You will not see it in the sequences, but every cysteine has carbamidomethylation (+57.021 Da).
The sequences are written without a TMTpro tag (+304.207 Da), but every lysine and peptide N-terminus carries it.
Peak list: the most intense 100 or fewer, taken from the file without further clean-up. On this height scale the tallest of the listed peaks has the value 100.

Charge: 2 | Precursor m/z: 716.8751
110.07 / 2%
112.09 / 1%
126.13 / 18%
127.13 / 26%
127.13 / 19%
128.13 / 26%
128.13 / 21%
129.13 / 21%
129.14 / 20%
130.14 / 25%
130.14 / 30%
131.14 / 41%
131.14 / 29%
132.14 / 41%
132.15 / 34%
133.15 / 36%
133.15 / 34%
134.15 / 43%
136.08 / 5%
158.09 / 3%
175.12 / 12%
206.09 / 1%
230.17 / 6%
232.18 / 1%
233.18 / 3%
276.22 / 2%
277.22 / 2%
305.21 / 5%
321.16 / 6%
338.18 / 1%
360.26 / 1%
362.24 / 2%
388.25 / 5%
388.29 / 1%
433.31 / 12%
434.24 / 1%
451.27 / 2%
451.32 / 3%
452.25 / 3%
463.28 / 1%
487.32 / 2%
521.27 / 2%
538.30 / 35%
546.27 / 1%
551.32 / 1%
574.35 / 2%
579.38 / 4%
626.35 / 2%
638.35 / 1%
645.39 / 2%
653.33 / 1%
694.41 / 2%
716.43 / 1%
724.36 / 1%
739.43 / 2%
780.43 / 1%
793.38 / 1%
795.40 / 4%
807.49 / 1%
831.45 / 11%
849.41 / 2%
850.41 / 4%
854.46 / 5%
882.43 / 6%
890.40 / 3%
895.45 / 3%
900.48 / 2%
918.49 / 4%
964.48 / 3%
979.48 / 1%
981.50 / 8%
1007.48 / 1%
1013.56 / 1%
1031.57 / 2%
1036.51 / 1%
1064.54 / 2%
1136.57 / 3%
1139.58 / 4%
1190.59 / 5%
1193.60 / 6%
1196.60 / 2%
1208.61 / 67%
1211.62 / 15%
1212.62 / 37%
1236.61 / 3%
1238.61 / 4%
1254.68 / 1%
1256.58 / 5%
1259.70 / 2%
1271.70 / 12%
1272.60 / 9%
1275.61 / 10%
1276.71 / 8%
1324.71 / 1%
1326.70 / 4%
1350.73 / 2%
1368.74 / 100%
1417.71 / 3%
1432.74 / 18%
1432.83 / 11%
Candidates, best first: {"M(+15.99)VSAADSLYR": "99%"}
Modifications: oxidation on M1
Formula: C55[13C]7H102N14[15N]2O20S
Precursor mass error: +0.3 ppm
Intensity explained: 61%
Bond coverage: 9 of 9
Residues whose order the peaks leave open: none
Ions assigned: 134.15 is tag reporter, 131.14 is tag reporter, 132.14 is tag reporter, 133.15 is tag reporter, 538.30 is y4, 133.15 is tag reporter, 132.15 is tag reporter, 130.14 is tag reporter, 131.14 is tag reporter, 128.13 is tag reporter, 127.13 is tag reporter, 130.14 is tag reporter, 129.13 is tag reporter, 128.13 is tag reporter, 129.14 is tag reporter, 127.13 is tag reporter, 126.13 is tag reporter, 1432.74 is prec, 175.12 is y1, 831.45 is b6-CH4SO, 981.50 is y9, 321.16 is y2-NH3, 882.43 is y8, 305.21 is tag ion, 136.08 is immonium Y, 918.49 is b7-CH4SO, 795.40 is y7, 964.48 is b7-H2O, 895.45 is b6, 452.25 is b1, 158.09 is y1-NH3, 487.32 is b2-CH4SO, 1031.57 is b8-CH4SO, 521.27 is y4-NH3, 645.39 is b4-CH4SO, 451.27 is y3, 574.35 is b3-CH4SO, 716.43 is b5-CH4SO, 780.43 is b5, 112.09 is immonium R-NH3, 551.32 is b2, 724.36 is y6, 653.33 is y5, 338.18 is y2, 638.35 is b3, 434.24 is y3-NH3

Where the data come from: The origin of the sample is Python bivittatus. Sample conditions: material: heart ventricle tissue; mixed: pooled feeding timepoints (TMT multiplex). Digestion enzyme: trypsin. Measurements were performed with Q Exactive HF-X as the instrument. These are deconvoluted peaks, so an ion of higher charge, the precursor included, can appear at its 1+ m/z.